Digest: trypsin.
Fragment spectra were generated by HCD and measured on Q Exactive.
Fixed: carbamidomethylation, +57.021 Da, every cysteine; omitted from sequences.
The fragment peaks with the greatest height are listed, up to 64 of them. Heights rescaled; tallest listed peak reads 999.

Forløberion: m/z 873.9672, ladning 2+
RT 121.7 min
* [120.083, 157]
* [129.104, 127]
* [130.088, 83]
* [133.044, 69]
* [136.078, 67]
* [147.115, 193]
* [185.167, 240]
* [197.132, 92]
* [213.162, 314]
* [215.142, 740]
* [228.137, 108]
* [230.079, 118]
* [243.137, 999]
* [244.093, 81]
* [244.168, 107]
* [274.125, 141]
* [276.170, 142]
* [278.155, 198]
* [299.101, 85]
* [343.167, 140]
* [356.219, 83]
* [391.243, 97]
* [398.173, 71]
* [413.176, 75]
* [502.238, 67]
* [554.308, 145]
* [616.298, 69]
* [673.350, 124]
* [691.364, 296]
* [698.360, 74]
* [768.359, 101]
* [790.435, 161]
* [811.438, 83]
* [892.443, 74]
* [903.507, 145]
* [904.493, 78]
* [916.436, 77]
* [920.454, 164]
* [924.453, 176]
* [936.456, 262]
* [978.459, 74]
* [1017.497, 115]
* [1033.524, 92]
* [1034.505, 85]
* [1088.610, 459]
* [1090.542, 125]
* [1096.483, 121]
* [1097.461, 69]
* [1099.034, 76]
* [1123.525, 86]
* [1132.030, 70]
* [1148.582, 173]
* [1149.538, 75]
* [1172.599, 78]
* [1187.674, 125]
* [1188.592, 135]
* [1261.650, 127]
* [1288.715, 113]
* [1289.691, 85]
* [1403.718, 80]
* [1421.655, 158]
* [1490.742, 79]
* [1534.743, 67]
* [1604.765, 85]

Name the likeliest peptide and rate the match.
VIICLDLSEEMSLPK
Confidence in the match: 0.99

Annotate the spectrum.
y(1)-H2O 129.104, y(1)-NH3 130.088, immonium C(cam) 133.044, y(1) 147.115, a(2) 185.167, b(2) 213.162, y(2) 244.168, y(8) 920.454, y(9) 1033.524, b(10) 1172.599, y(11) 1261.650, y(13) 1534.743

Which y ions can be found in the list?
y1, y2, y8, y9, y11 and y13.